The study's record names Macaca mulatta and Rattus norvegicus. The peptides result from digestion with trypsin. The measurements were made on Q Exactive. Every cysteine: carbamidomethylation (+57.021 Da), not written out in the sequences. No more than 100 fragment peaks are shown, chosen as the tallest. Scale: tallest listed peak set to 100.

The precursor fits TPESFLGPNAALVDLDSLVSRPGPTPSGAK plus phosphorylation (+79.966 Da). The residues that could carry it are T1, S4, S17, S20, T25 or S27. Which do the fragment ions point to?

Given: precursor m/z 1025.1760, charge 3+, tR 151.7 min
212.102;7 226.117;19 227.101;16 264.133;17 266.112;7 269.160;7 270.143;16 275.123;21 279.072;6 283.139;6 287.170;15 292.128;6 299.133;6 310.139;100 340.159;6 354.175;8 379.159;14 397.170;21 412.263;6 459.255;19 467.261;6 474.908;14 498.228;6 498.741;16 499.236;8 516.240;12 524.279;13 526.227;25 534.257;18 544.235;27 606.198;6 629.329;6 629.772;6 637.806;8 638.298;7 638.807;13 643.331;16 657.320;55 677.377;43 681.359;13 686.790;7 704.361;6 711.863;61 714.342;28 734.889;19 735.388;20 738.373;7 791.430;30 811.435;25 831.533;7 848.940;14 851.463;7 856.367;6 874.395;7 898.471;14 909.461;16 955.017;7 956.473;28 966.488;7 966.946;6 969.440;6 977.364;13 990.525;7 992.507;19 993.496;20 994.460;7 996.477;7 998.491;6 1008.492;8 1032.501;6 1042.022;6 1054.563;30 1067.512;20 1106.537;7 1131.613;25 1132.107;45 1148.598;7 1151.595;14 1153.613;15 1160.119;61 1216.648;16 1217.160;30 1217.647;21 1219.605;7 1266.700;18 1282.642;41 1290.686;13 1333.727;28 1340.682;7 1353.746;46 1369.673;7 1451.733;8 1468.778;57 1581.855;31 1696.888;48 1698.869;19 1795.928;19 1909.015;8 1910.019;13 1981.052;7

It sits on T1: T(ph)PESFLGPNAALVDLDSLVSRPGPTPSGAK. b2 at 279.072 and y27++ at 1333.727 can be explained by T1 but not by S4. Agreement with y14 at 1353.746, y15 at 1468.778 and y17 at 1696.888 is found for T1 but not for S17. y14 at 1353.746, y15 at 1468.778 and y17 at 1696.888 can be matched with the modification on T1, but not with it on S20.

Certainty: highly likely, 95%
Identified fragments:
- 459.255: y5
- 811.435: y9
- 1054.563: y11
- 1153.613: y12
- 1266.700: y13
- 1353.746: y14
- 677.377: y14++
- 1468.778: y15
- 734.889: y15++
- 1581.855: y16
- 791.430: y16++
- 1696.888: y17
- 848.940: y17++
- 1795.928: y18
- 898.471: y18++
- 1909.015: y19
- 955.017: y19++
- 990.525: y20++
- 1131.613: y23++
- 1160.119: y24++
- 1216.648: y25++
- 1333.727: y27++
- 279.072: b2
- 1451.733: y15-NH3
- 1151.595: y24-NH3++
- 310.139: b3-H3PO4
- 397.170: b4-H3PO4
- 544.235: b5-H3PO4
- 657.320: b6-H3PO4
- 714.342: b7-H3PO4
- 996.477: b10-H3PO4
- 1067.512: b11-H3PO4
- 992.507: p-H3PO4+++
- 212.102: internal PN
- 227.101: internal PE
- 283.139: internal PNA
- 340.159: internal GPNA
- 354.175: internal PNAA
- 467.261: internal PNAAL
- 735.388: y15++ isotope
- 1132.107: y23++ isotope
- 1217.160: y25++ isotope
- 1910.019: y19 isotope